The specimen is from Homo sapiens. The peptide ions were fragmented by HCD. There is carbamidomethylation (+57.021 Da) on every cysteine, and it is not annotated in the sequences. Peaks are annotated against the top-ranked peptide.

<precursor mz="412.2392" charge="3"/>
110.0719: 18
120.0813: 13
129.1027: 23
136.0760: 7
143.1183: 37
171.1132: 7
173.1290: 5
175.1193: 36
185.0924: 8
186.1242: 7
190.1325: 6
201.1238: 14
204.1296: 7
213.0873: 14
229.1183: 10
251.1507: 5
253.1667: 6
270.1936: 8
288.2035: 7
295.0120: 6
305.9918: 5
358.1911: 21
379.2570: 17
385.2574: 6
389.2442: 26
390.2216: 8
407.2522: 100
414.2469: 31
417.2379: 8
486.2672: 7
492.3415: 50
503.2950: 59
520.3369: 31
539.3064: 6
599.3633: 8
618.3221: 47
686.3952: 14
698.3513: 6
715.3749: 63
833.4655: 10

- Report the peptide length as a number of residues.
  A total of 10 residues.

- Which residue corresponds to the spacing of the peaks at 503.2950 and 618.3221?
  It works out to 115.0271, which fits aspartate (D) (residue mass 115.0269).

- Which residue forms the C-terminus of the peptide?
  Residue: arginine (R).

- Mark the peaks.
  110.0719 (imm(H)), 175.1193 (y1), 185.0924 (internal PD-CO), 186.1242 (y3-H2O^2), 204.1296 (b3^2), 213.0873 (internal PD), 251.1507 (internal LH), 253.1667 (b2-NH3), 270.1936 (b2), 288.2035 (y2), 358.1911 (y6^2), 379.2570 (a3), 390.2216 (b3-NH3), 407.2522 (b3), 486.2672 (y4-NH3), 492.3415 (a4), 503.2950 (y4), 520.3369 (b4), 618.3221 (y5), 698.3513 (y6-NH3), 715.3749 (y6)

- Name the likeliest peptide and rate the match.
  {"RLHLPDNTLR": "high, 99%"}

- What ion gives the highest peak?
  m/z: 407.2522 | Ion: b3 | Description: the first 3 residues (RLH), charge 1+